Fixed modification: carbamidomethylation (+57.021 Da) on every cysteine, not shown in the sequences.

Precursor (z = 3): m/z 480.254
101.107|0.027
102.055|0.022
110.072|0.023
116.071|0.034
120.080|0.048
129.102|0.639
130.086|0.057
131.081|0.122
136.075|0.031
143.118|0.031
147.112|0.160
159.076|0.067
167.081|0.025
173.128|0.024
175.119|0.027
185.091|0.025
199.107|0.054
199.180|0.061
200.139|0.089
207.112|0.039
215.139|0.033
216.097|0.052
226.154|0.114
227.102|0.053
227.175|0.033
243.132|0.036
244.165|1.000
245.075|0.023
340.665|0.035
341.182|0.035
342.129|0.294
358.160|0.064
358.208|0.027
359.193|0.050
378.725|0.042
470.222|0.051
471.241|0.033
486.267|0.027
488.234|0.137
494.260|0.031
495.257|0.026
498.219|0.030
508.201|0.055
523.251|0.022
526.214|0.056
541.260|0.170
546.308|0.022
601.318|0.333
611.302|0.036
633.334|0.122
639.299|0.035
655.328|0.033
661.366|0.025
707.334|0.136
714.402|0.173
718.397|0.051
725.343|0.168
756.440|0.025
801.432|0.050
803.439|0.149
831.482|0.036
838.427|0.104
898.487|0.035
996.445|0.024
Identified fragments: [(147.11, "y(1) +K"), (244.17, "y(2) +P"), (359.19, "y(3) +D"), (488.23, "y(4) +E"), (601.32, "y(5) +L"), (714.40, "y(6) +L"), (801.43, "y(7) +S"), (898.49, "y(8) +P"), (200.14, "b(2) +AK"), (541.26, "b(5) +PED"), (725.34, "b(7) +PS"), (838.43, "b(8) +L"), (129.10, "y(1)-18"), (130.09, "y(1)-17"), (226.15, "y(2)-18"), (341.18, "y(3)-18"), (470.22, "y(4)-18"), (611.30, "y(11)-18^2+"), (523.25, "b(5)-18"), (707.33, "b(7)-18"), (167.08, "int(PS-18)"), (185.09, "int(PS)"), (199.11, "int(PE-28)"), (199.18, "int(LL-28)"), (215.14, "int(LE-28)"), (227.10, "int(PE)"), (227.18, "int(LL)"), (243.13, "int(LE)"), (245.08, "int(ED)"), (342.13, "int(PED)"), (358.16, "int(LED)"), (471.24, "int(LLED)"), (526.21, "int(PEDPS)"), (639.30, "int(PEDPSL)"), (655.33, "int(PSLLED)"), (101.11, "immonium K"), (102.06, "immonium E")]
Possible peptides:
1. AKPEDPSLLEDPK (confidence 0.99)
Intensity explained: 79%
Observed mass: 1437.740 Da
Residues the ladder does not order: A1-K2, P3-D5

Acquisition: The sample is from Homo sapiens. Fragmented by HCD.